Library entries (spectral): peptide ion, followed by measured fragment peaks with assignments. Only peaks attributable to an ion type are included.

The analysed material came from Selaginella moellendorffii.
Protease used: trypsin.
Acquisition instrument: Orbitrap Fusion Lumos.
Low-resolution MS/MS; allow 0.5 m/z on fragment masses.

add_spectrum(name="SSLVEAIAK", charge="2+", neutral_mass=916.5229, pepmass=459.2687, msms=[(175.12, 7, "b2"), (218.23, 3, "y2"), (270.14, 16, "b3-H2O"), (288.23, 7, "b3"), (331.20, 3, "y3"), (359.30, 5, "a4"), (369.23, 17, "b4-H2O"), (372.45, 23, "y7(2+)"), (387.25, 15, "b4"), (388.38, 6, "b4 iso1"), (402.30, 9, "y4"), (403.17, 3, "y4 iso1"), (450.49, 100, "prec-H2O(2+)"), (531.47, 36, "y5"), (532.46, 8, "y5 iso1"), (630.49, 62, "y6"), (631.53, 18, "y6 iso1"), (743.66, 53, "y7"), (744.63, 26, "y7 iso1"), (830.65, 4, "y8")])
How sure: very strong

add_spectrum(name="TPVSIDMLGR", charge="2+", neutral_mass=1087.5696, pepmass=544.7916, msms=[(199.28, 8, "b2"), (298.27, 14, "b3"), (345.29, 6, "y3"), (385.27, 11, "b4"), (445.80, 12, "y8(2+)"), (476.37, 13, "y4"), (480.42, 17, "b5-H2O"), (481.32, 4, "b5-H2O iso1"), (494.52, 50, "y9(2+)"), (498.46, 12, "b5"), (573.49, 14, "y5-H2O"), (591.45, 53, "y5"), (592.51, 12, "y5 iso1"), (613.45, 10, "b6"), (704.53, 37, "y6"), (705.60, 12, "y6 iso1"), (726.62, 4, "b7-H2O"), (791.60, 100, "y7"), (792.61, 35, "y7 iso1"), (839.70, 5, "b8-H2O"), (857.71, 4, "b8"), (890.64, 38, "y8"), (891.60, 17, "y8 iso1")])
How sure: very strong